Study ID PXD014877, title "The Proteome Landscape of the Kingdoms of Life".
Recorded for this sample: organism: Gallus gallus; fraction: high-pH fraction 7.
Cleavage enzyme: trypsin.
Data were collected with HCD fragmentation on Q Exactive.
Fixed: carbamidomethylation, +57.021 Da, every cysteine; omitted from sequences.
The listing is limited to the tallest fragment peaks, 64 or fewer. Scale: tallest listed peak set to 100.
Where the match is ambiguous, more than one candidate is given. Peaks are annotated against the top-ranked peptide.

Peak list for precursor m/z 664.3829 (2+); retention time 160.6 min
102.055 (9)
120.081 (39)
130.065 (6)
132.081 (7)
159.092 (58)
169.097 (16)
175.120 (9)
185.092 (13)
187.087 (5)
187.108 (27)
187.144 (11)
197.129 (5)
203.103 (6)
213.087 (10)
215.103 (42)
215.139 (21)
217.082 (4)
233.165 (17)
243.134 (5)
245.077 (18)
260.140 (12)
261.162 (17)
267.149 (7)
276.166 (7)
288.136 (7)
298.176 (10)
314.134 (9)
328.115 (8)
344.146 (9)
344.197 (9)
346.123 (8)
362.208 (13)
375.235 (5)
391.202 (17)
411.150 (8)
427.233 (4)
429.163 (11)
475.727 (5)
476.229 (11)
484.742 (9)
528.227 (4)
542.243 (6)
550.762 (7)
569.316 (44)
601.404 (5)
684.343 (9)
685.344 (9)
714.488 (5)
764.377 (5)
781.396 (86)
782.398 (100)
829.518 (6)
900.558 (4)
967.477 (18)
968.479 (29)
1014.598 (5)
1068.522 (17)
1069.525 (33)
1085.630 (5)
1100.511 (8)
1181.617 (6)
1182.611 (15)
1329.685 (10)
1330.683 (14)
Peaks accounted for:
  175.120 y1 +R
  601.404 y5
  714.488 y6 +I
  829.518 y7 +D
  900.558 y8 +A
  1014.598 y9 +N
  1085.630 y10 +A
  243.134 b2 +EL
  102.055 a1
  215.139 a2
Matches: {"ELANADIVTLLR": "high"}
Mods: none | Formula: C58H102N16O19 | Mass error: +0.4 ppm | Bond coverage: 7 of 11 | Organism: Gallus gallus